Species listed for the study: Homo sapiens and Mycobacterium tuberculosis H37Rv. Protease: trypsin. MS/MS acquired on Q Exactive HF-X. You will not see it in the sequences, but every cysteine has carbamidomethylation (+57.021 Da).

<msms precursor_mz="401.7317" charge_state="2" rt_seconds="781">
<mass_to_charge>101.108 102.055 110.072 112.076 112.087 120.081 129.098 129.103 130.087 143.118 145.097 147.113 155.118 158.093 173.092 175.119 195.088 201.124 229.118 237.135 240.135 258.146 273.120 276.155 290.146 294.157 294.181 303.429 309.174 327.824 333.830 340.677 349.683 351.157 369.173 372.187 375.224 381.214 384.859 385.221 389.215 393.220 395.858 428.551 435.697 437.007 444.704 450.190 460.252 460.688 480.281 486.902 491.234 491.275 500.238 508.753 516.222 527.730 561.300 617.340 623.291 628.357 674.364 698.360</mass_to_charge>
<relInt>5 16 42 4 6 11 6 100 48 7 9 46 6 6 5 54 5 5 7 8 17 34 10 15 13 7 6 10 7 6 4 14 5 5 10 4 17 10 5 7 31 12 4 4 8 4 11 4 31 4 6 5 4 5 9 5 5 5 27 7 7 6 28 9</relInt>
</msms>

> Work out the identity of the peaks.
[(147.11, "y1 +K"), (294.18, "y2 +F"), (381.21, "y3 +S"), (480.28, "y4 +V"), (617.34, "y5 +H"), (309.17, "y5(2+)"), (674.36, "y6 +G"), (129.10, "y1-H2O"), (130.09, "y1-NH3"), (491.28, "b5-H2O"), (101.11, "a1"), (393.22, "parent-NH3(2+)"), (294.16, "internal GHV"), (110.07, "H immonium"), (120.08, "F immonium")]

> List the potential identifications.
KGHVSFK, 0.99

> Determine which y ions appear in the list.
y1, y2, y3, y4, y5 and y6.

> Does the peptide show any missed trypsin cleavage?
Missed cleavages: 1; C-terminal to K1.

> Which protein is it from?
Inter-alpha-trypsin inhibitor heavy chain H3 (ITIH3, Q06033, Homo sapiens), residues 221 to 227.

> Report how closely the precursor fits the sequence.
Computed m/z 401.7321, giving -1.1 ppm error.